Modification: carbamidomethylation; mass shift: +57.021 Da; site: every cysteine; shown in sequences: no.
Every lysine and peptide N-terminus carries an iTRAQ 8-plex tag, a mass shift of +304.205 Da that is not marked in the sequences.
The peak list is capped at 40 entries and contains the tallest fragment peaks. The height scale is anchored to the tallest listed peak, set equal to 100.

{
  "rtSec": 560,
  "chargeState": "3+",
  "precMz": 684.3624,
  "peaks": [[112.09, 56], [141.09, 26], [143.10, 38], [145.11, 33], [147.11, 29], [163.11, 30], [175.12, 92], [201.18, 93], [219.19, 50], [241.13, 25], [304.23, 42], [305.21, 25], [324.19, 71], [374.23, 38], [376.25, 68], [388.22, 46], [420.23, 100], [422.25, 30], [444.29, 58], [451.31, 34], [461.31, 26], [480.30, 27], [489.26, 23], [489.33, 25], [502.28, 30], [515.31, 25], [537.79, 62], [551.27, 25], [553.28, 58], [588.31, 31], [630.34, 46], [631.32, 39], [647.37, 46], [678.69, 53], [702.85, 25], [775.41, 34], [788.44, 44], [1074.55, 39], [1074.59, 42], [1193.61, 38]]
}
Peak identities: 112.09 is immonium R-NH3, 175.12 is y_1, 305.21 is cleaved tag, 324.19 is b_3^2+, 388.22 is b_4^2+, 461.31 is b_1, 489.26 is y_8^2+, 502.28 is y_4-NH3, 537.79 is b_7^2+, 630.34 is b_3-NH3, 631.32 is y_5-NH3, 647.37 is b_3, 678.69 is precursor-NH3^3+, 702.85 is y_12^2+, 1074.59 is b_7
Leading candidate: RADQLADESLESTRR, probability 90%
Monoisotopic mass: 2050.0710 Da
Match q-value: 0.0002
Protein: Synaptosomal-associated protein 25 (Snap25, P60881)
Location: 17-31
Measured neutral mass: 2050.065 Da
Stretches of unproven order: A2-D3, L5-D7, E8-R14

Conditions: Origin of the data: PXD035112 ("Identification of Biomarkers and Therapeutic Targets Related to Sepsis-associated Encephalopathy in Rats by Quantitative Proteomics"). Biological source: Rattus norvegicus. Whole brains (3 pooled per tube) lysed in SDS buffer, reduced, alkylated, trypsin digested, iTRAQ 8-plex labelled, high-pH reversed-phase fractionated into 12 fractions, nano-LC C18 with data-dependent acquisition on a TripleTOF 5600. Enzyme used for proteolysis: trypsin. Instrument for these spectra: TripleTOF 5600.